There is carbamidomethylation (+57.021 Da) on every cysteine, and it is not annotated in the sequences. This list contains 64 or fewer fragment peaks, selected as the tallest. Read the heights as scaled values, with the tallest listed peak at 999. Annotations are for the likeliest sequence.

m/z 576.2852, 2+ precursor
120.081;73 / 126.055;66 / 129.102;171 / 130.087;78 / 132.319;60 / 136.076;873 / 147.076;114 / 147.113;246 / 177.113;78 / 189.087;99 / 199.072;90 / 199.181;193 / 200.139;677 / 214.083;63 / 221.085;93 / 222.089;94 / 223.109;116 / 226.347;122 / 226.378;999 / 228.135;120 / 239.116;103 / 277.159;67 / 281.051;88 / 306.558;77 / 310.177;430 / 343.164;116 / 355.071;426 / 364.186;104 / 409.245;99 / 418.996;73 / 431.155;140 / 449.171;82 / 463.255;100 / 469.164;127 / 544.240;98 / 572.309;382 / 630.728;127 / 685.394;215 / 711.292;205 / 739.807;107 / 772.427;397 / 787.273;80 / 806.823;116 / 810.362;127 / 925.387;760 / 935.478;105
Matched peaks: y1+ +K = 147.113 | y2+ +Y = 310.177 | y3+ +V = 409.245 | y4+ +Y = 572.309 | y5+ +I = 685.394 | y6+ +S = 772.427 | y7+ +Y = 935.478 | y1-H2O+ = 129.102 | y1-NH3+ = 130.087 | b2-H2O+ = 199.072 | b4-H2O+ = 449.171 | a2+ = 189.087 | internal-YSI = 364.186 | internal-SIYV = 463.255 | Y immonium = 136.076
Best match: ESYSIYVYK
Confidence: high, 99%
Elemental formula: C55H78N10O17
Calculated monoisotopic mass: 1150.5546 Da
Error: +1.0 ppm
Precursor neutral mass: 1150.556 Da

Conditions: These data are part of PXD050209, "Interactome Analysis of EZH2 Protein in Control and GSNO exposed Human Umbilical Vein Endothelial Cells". The material is from Homo sapiens. The protease used was trypsin. Acquisition: HCD on Orbitrap Exploris 240.